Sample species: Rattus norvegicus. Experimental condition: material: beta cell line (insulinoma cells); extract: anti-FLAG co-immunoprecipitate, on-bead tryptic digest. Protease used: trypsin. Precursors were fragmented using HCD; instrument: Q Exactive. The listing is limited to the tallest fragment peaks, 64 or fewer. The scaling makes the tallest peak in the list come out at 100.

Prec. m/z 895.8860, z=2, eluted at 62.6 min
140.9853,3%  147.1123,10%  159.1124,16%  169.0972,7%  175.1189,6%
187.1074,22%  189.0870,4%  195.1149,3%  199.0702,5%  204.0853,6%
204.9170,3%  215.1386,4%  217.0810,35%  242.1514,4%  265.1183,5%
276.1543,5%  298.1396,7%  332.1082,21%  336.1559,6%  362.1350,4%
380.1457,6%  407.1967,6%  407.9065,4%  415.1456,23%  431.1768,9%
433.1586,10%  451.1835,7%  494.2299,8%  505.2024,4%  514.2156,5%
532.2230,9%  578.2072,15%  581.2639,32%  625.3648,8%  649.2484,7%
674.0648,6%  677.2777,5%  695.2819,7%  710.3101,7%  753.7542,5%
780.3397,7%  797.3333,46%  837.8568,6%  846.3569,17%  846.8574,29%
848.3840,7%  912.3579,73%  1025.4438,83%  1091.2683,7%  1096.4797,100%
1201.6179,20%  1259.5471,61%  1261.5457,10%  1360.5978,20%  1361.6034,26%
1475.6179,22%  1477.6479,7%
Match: VSEDTYALDSESSMEK [very high]
PTMs: none; Calculated mass: 1789.7564 Da; Error: +0.6 ppm; Bond coverage: 15 of 15; Neutral mass: 1789.757 Da; Order not fixed by the main ion series: none
What each peak is:
140.9853,3%[unassigned]  147.1123,10%[y1]  159.1124,16%[a2]  169.0972,7%[b2-H2O]  175.1189,6%[unassigned]
187.1074,22%[b2]  189.0870,4%[internal SE-CO]  195.1149,3%[unassigned]  199.0702,5%[internal SE-H2O]  204.0853,6%[unassigned]
204.9170,3%[unassigned]  215.1386,4%[unassigned]  217.0810,35%[internal SE]  242.1514,4%[unassigned]  265.1183,5%[internal TY]
276.1543,5%[y2]  298.1396,7%[b3-H2O]  332.1082,21%[internal SED]  336.1559,6%[internal TYA]  362.1350,4%[internal DTY-H2O]
380.1457,6%[internal DTY]  407.1967,6%[y3]  407.9065,4%[unassigned]  415.1456,23%[unassigned]  431.1768,9%[b4]
433.1586,10%[internal SEDT]  451.1835,7%[internal DTYA]  494.2299,8%[y4]  505.2024,4%[unassigned]  514.2156,5%[b5-H2O]
532.2230,9%[b5]  578.2072,15%[unassigned]  581.2639,32%[y5]  625.3648,8%[unassigned]  649.2484,7%[unassigned]
674.0648,6%[unassigned]  677.2777,5%[b6-H2O]  695.2819,7%[b6]  710.3101,7%[y6]  753.7542,5%[unassigned]
780.3397,7%[unassigned]  797.3333,46%[y7]  837.8568,6%[unassigned]  846.3569,17%[y15²⁺]  846.8574,29%[y15²⁺ iso1]
848.3840,7%[unassigned]  912.3579,73%[y8]  1025.4438,83%[y9]  1091.2683,7%[unassigned]  1096.4797,100%[y10]
1201.6179,20%[unassigned]  1259.5471,61%[y11]  1261.5457,10%[unassigned]  1360.5978,20%[y12]  1361.6034,26%[y12 iso1]
1475.6179,22%[y13]  1477.6479,7%[unassigned]